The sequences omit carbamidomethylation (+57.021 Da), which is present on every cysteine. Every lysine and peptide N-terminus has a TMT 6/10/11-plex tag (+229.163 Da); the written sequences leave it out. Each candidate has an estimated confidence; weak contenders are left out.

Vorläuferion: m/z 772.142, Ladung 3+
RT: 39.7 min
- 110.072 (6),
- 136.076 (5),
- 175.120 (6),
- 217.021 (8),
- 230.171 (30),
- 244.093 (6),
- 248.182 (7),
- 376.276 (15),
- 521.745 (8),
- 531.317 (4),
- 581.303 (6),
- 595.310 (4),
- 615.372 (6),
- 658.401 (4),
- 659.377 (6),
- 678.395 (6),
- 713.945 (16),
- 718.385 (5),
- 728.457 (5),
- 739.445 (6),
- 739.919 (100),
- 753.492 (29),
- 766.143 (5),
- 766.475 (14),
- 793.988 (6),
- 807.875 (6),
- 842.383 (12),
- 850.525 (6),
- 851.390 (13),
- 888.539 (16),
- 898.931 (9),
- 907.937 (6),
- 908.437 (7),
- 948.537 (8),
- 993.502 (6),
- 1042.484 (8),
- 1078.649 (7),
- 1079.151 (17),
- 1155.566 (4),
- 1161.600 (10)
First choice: TANVLGAVNKPLSSAGK
Est. probability: 90%
Modified residues: only the fixed ones | Molecular formula: C94[13C]12H183N24[15N]3O29 | Matched intensity: 28% | Bonds covered: 5 of 16 | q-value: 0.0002 | Precursor neutral mass: 2313.404 Da
Fragment matches: 230.171 is cleaved tag; 713.945 is b_10²⁺; 888.539 is y_7; 376.276 is y_1; 766.475 is precursor-NH3³⁺; 793.988 is y_12²⁺; 678.395 is y_5; 850.525 is y_13²⁺; 615.372 is b_4; 728.457 is b_5; 766.143 is precursor-H2O³⁺

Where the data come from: Source organism: Rattus norvegicus. Digestion: trypsin. Instrument used: Q Exactive HF. Fragmentation used: HCD.